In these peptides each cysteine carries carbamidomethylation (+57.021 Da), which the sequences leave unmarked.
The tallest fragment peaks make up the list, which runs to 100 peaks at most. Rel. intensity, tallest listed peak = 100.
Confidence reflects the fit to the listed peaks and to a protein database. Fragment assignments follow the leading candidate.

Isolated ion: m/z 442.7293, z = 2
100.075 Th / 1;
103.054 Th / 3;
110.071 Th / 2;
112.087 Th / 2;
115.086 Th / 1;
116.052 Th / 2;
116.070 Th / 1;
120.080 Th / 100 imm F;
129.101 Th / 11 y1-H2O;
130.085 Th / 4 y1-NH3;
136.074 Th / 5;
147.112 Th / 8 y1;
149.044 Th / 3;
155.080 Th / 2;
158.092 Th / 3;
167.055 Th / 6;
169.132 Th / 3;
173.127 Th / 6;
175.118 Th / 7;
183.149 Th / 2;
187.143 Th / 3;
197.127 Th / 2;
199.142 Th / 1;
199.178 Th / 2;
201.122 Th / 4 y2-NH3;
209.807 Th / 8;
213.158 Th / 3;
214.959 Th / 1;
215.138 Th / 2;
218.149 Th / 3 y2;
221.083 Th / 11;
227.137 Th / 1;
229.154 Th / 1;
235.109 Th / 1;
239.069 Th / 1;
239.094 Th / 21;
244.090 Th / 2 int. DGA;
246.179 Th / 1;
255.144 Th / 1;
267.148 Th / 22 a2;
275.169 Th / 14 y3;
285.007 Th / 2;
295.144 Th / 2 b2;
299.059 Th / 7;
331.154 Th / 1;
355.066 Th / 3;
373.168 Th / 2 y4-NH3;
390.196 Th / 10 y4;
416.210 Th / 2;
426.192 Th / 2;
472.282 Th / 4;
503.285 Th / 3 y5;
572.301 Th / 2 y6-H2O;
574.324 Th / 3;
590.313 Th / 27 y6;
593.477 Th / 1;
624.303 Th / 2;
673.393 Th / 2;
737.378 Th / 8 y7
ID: FFSIDGAK 0.99
Elemental formula: C42H61N9O12 | Calculated monoisotopic mass: 883.4440 Da | Precursor error: +0.1 ppm | Backbone bonds with an ion: 7 of 7 | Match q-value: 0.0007 | Observed mass: 883.444 Da

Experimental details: For digestion, trypsin was used. Acquired on Q Exactive HF-X.